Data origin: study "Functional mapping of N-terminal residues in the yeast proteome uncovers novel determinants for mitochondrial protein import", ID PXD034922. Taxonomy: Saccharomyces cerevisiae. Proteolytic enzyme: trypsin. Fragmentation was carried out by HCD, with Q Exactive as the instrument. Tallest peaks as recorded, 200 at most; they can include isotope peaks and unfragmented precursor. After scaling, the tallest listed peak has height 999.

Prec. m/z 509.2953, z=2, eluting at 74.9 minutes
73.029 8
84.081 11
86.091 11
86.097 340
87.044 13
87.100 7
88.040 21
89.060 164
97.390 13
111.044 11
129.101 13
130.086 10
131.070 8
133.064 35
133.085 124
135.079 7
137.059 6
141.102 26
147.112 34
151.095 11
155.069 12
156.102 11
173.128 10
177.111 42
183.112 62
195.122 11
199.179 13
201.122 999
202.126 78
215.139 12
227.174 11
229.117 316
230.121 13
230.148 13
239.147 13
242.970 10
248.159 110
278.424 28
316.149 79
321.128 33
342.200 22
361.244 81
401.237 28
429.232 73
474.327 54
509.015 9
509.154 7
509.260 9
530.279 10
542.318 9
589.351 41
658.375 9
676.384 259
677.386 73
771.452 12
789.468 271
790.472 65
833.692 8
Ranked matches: {"DLLSDILTK": "95%"}
Modifications: none
Calculated monoisotopic mass: 1016.5754 Da
Observed mass: 1016.576 Da
Stretches of unproven order: D1-L2
Interpreted peaks:
* 84.081 = Imm-K-NH3
* 86.097 = Imm-L/I
* 87.100 = Imm-L/I isotope
* 88.040 = a1
* 129.101 = y1-H2O
* 130.086 = y1-NH3
* 147.112 = y1
* 199.179 = internal-LL-CO
* 201.122 = a2
* 202.126 = a2 isotope
* 215.139 = internal-LT
* 227.174 = internal-LL
* 229.117 = b2
* 230.121 = b2 isotope
* 230.148 = y2-H2O
* 248.159 = y2
* 316.149 = internal-LSD
* 342.200 = b3
* 361.244 = y3
* 401.237 = a4
* 429.232 = b4
* 474.327 = y4
* 589.351 = y5
* 658.375 = y6-H2O
* 676.384 = y6
* 677.386 = y6 isotope
* 771.452 = y7-H2O
* 789.468 = y7
* 790.472 = y7 isotope